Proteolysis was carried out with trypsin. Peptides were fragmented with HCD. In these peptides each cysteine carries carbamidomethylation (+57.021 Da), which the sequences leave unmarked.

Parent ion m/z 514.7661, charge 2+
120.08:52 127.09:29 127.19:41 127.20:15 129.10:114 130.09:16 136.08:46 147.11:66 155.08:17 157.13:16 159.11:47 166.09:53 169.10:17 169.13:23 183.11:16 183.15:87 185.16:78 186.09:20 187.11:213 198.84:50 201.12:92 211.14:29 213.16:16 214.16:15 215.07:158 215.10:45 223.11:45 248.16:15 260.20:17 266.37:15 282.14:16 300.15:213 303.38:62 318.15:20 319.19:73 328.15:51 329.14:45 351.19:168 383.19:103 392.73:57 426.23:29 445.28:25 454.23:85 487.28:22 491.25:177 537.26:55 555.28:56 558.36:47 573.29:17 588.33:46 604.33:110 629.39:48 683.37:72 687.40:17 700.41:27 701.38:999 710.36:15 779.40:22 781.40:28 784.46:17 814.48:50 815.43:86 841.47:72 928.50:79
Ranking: {"[Acetyl]-GDIPIGDATK": "99%"}
Theoretical neutral mass: 1027.5186 Da
Matched intensity: 58%
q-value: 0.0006
Observed mass: 1027.518 Da
Order not fixed by the main ion series: G1-D2, G6-D7
Fragment assignments: 147.11 [y1+] | 248.16 [y2+] | 319.19 [y3+] | 491.25 [y5+] | 604.33 [y6+] | 701.38 [y7+] | 351.19 [y7++] | 215.07 [b2+] | 328.15 [b3+] | 129.10 [y1-H2O+] | 130.09 [y1-NH3+] | 683.37 [y7-H2O+] | 300.15 [a3+] | 183.15 [int(IP-CO)] | 211.14 [int(IP)] | 383.19 [int(PIGD)] | 454.23 [int(PIGDA)] | 555.28 [int(PIGDAT)]